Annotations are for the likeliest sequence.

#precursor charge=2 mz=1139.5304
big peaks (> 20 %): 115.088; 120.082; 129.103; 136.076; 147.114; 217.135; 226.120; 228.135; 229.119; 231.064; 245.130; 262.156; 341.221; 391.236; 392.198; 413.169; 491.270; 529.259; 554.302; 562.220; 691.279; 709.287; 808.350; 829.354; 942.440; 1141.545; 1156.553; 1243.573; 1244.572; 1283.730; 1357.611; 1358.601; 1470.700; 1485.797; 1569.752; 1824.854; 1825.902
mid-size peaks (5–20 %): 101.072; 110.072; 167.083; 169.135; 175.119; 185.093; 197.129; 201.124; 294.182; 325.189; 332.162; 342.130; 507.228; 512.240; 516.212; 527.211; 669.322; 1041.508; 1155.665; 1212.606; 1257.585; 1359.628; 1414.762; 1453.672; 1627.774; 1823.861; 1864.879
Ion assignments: {"imm(F)": 120.082, "y1-H2O": 129.103, "imm(Y)": 136.076, "y1": 147.114, "b2": 231.064, "y2": 294.182, "SPF internal": 332.162, "y3": 391.236, "PFF internal": 392.198, "PFFV internal": 491.270, "y4": 554.302, "b5": 562.220, "y5": 669.322, "b6-H2O": 691.279, "b6": 709.287, "b7": 808.350, "y6": 829.354, "y7": 942.440, "y8": 1041.508, "y9": 1156.553, "y10": 1243.573, "y10 iso1": 1244.572, "y11": 1357.611, "y12-NH3": 1453.672, "y12": 1470.700, "y13": 1569.752}
Top hit: DDSPFFVLNSDVIC(+57.02)DYPFK
How sure: firm, 99%
Not ruled out: none
Mods: carbamidomethylation on C14
Monoisotopic mass: 2277.0300 Da
Error: +7.1 ppm
Share of listed intensity explained: 49%
Bonds covered: 15 of 18
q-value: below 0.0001
From protein: Mannose-1-phosphate guanyltransferase (MPG1, O93827)
Position in protein: 100-118
Species: Candida albicans
Residues the ladder does not order: S3-F5

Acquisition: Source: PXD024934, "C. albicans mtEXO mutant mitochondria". The biological source of the sample is Candida albicans. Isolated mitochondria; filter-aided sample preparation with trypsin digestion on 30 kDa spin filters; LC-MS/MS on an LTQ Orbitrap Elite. The sample: material: isolated mitochondria; extract: FASP trypsin digest. The digesting enzyme was trypsin. The fragmentation method was HCD, and the measurements were made on LTQ Orbitrap Elite.